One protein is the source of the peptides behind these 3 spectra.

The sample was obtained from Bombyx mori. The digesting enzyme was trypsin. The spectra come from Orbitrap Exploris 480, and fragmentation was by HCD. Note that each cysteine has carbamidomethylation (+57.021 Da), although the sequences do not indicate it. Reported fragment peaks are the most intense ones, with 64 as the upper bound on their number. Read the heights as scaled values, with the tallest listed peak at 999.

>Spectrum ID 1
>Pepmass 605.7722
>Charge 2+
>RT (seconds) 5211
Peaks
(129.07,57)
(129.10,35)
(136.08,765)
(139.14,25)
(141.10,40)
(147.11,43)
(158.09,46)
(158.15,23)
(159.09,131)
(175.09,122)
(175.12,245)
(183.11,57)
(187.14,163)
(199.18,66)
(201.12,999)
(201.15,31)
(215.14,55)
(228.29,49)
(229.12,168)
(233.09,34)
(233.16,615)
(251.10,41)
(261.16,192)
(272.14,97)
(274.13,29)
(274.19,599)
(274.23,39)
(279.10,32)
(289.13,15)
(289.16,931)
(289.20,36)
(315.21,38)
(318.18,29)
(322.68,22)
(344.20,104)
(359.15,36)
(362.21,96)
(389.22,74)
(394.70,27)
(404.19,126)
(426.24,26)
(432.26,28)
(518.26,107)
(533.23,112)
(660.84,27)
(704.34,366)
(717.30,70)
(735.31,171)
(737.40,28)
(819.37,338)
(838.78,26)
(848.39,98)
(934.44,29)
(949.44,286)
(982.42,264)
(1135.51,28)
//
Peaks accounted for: 175.12 y1+, 274.19 y2+, 389.22 y3+, 518.26 y4+, 704.34 y5+, 819.37 y6+, 982.42 y7+, 229.12 b2+, 158.09 y1-NH3+, 201.12 a2+, 251.10 internal-YD-CO, 279.10 internal-YD, 136.08 imm(Y), 159.09 imm(W)
Candidate peptides:
1. DLYDWEDVR, probability 99%

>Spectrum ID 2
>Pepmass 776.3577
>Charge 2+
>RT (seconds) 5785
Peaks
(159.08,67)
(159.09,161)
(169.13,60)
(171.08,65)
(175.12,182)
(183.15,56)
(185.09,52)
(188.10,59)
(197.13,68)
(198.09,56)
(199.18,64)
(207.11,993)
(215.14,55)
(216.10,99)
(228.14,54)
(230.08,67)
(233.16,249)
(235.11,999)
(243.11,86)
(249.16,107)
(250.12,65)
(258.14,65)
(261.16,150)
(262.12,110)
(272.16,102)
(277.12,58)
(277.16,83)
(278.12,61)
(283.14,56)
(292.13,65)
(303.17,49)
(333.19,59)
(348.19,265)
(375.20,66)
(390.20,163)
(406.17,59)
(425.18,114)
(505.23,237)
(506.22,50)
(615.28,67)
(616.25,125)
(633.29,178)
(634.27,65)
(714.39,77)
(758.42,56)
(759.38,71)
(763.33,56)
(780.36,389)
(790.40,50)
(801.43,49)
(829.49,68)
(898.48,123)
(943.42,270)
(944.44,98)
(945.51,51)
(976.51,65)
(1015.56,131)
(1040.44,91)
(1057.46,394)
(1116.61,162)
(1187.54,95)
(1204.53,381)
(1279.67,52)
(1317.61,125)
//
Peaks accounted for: 390.20 y3+, 505.23 y4+, 633.29 y5+, 780.36 y6+, 943.42 y7+, 1057.46 y8+, 1204.53 y9+, 1317.61 y10+, 235.11 b2+, 348.19 b3+, 258.14 y2-H2O+, 615.28 y5-H2O+, 763.33 y6-NH3+, 1040.44 y8-NH3+, 207.11 a2+, 230.08 internal-DN, 233.16 internal-LF-CO, 249.16 internal-YL-CO, 250.12 internal-NY-CO, 261.16 internal-LF, 262.12 internal-FN, 277.16 internal-YL, 278.12 internal-NY, 375.20 internal-LFN, 425.18 internal-FNY
Candidate peptides:
1. AYLFNYFQDNEK, probability 99%

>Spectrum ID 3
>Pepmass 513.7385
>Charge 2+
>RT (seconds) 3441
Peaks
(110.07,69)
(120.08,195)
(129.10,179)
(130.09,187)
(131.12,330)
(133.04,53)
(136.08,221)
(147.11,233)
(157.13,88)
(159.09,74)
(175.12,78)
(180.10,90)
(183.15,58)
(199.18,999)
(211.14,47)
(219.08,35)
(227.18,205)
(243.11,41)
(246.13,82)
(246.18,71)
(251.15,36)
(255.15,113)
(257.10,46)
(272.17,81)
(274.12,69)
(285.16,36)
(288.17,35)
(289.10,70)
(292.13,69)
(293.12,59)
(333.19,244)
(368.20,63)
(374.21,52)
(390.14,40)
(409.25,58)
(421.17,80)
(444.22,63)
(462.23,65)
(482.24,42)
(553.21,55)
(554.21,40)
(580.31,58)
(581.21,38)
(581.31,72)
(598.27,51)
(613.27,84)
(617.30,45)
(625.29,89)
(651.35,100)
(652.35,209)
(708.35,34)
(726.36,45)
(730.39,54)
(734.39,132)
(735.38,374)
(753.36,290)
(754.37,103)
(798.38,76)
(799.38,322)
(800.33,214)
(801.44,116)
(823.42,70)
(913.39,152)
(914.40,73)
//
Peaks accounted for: 147.11 y1+, 333.19 y2+, 462.23 y3+, 625.29 y4+, 753.36 y6+, 913.39 y7+, 274.12 b2+, 129.10 y1-H2O+, 130.09 y1-NH3+, 444.22 y3-H2O+, 246.13 a2+, 289.10 internal-CGA, 292.13 internal-GAY, 421.17 internal-GAYE, 133.04 imm(C(cam)), 136.08 imm(Y), 159.09 imm(W)
Candidate peptides:
1. LCGAYEWK, probability 99%
Looks chimeric with: LIM(+15.99)AGNYVK [z=2] - 227.18 b2+, 246.18 y2+, 374.21 b3+, 409.25 y3+, 580.31 y5+, 651.35 y6+, 798.38 y7+

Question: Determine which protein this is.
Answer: Peptidase M1 leukotriene A4 hydrolase/aminopeptidase C-terminal domain-containing protein (732953, A0A8R2DLU4).

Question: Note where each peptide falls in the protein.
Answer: LCGAYEWK (374-381), AYLFNYFQDNEK (559-570), DLYDWEDVR (702-710).

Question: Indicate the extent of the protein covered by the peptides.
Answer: Covered: 29 of 740 residues = 4%.